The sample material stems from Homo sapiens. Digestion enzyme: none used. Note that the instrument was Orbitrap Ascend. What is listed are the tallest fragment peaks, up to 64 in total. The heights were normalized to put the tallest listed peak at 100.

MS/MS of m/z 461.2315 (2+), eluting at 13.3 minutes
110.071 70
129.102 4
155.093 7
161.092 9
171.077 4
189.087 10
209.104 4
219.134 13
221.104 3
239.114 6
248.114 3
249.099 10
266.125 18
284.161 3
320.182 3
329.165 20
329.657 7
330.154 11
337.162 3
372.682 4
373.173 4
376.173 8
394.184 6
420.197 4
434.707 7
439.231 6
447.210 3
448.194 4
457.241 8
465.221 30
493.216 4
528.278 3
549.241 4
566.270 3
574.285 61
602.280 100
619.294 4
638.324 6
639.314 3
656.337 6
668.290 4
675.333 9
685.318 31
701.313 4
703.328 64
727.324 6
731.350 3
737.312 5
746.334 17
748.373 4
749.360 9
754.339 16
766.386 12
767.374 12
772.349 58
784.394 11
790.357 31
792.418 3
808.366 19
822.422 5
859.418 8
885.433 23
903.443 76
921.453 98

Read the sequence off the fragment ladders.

With m/z 461.2315 and charge 2+, the precursor has a neutral mass of 920.448 Da.

For the y series, read from the C-terminus and start from water plus a proton (19.018):
y2 219.134: +200.116 = a mass that would fit L/I + S, or T + V
y3 320.182: +101.048 = T
y4 457.241: +137.059 = H
y5 528.278: +71.037 = A
y6 656.337: +128.059 = Q
y7 784.394: +128.057 = Q
Last y -> MH+ (whole peptide): 137.06 = H

Reading from the N-terminal end, the b series starts at a proton (1.007):
b2 266.125: +265.118 = a mass that would fit H + Q
b3 394.184: +128.059 = Q
b4 465.221: +71.037 = A
b5 602.280: +137.059 = H
b6 703.328: +101.048 = T
b7 790.357: +87.029 = S
MH+ minus water minus the last b ion: 113.09 = L/I

The matched peptide reads HQQAHTSL and has a calculated mass of 920.446 Da. The masses do not tell L from I, so that choice is not read from the ladders.

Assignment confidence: 0.99
Peak labels: 110.071 (immonium H) | 161.092 (internal-TS-CO) | 171.077 (internal-TS-H2O) | 189.087 (internal-TS) | 209.104 (internal-AH) | 219.134 (y2) | 221.104 (internal-HT-H2O) | 239.114 (internal-HT) | 248.114 (b2-H2O) | 249.099 (b2-NH3) | 266.125 (b2) | 320.182 (y3) | 337.162 (internal-QAH) | 376.173 (b3-H2O) | 394.184 (b3) | 439.231 (y4-H2O) | 447.210 (b4-H2O) | 448.194 (b4-NH3) | 457.241 (y4) | 465.221 (b4) | 528.278 (y5) | 574.285 (a5) | 602.280 (b5) | 638.324 (y6-H2O) | 639.314 (y6-NH3) | 656.337 (y6) | 675.333 (a6) | 685.318 (b6-H2O) | 703.328 (b6) | 766.386 (y7-H2O) | 767.374 (y7-NH3) | 772.349 (b7-H2O) | 784.394 (y7) | 790.357 (b7) | 921.453 (parent)